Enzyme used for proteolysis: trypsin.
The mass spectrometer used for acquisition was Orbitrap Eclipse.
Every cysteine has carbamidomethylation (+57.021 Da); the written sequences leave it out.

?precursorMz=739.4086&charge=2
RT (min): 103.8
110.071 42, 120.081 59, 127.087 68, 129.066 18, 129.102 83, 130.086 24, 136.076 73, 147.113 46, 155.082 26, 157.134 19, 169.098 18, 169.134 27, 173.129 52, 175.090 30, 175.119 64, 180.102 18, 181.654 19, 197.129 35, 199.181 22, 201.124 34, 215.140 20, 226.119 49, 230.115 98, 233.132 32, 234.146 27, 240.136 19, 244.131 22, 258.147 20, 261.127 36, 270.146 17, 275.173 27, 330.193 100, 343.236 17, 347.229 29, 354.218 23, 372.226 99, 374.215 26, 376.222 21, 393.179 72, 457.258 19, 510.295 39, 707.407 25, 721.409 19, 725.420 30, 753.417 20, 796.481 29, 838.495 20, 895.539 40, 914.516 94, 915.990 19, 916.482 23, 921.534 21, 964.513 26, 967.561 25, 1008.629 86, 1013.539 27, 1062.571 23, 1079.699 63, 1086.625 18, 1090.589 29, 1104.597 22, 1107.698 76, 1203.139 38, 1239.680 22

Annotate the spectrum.
147.113 -> y1+ +K, 275.173 -> y2+ +Q, 376.222 -> y3+ +T, 753.417 -> y6+ +LTY, 967.561 -> y8+ +TI, 1104.597 -> y9+ +H, 261.127 -> b2+ +M[Oxidation]L, 374.215 -> b3+ +L, 838.495 -> b7+, 129.102 -> y1-H2O+, 130.086 -> y1-NH3+, 258.147 -> y2-NH3+, 197.129 -> b2-CH4SO+, 921.534 -> b8-H2O+, 233.132 -> a2+, 707.407 -> p-CH4SO++, 110.071 -> imm. H, 136.076 -> imm. Y

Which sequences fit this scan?
M[Oxidation]LLHTILTYTQK [almost certain]

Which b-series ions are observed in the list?
b2, b3 and b7.

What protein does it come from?
S-adenosylmethionine-dependent methyltransferase UmaA (umaA, Q6MX39), residues 163 to 174.

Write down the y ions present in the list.
y1, y2, y3, y6, y8 and y9.

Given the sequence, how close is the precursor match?
Theoretical m/z = 739.4078, thus error = +1.1 ppm.